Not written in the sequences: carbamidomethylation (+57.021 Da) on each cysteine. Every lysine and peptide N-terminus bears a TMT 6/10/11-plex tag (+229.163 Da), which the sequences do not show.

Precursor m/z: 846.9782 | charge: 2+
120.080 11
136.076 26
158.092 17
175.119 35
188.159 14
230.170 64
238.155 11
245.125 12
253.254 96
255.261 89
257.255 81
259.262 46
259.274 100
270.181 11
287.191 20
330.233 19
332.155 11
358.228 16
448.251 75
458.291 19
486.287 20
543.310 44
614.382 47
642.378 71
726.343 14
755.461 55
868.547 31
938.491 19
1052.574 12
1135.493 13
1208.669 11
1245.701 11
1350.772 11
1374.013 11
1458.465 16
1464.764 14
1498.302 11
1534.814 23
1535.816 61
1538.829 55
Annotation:
y1: 175.119
y4: 448.251
y6: 726.343
y8: 938.491
b1: 287.191
b2: 358.228
b3: 486.287
b4: 543.310
b5: 642.378
b6: 755.461
b7: 868.547
b10: 1245.701
y1-NH3: 158.092
y2-NH3: 245.125
y3-NH3: 332.155
a2: 330.233
a3: 458.291
a5: 614.382
internal-GVI: 270.181
imm. Y: 136.076
intact tag: 230.170
Proposed peptides:
  GAQGVILVYDVSSR, high, 99%
Modified residues: only the fixed ones; Formula: C72[13C]4H126N19[15N]O23; Monoisotopic mass: 1691.9409 Da; Error: +0.5 ppm; Backbone bonds with an ion: 10 of 13; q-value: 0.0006; Protein match: small monomeric GTPase (MGAL_10B040041, A0A8B6C036); Protein positions: 80-93; Neutral mass: 1691.942 Da; Order taken from the database: Y9-D10, V11-S13

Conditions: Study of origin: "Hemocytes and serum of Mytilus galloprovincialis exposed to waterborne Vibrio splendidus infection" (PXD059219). This one is from Mytilus galloprovincialis. Sample conditions: run type: fraction series; material: hemocytes; tmt mix: 5 control and 5 Vibrio splendidus infected pools; fraction: high pH fraction 5. The enzyme used for digestion was trypsin. Acquisition instrument: LTQ Orbitrap Elite.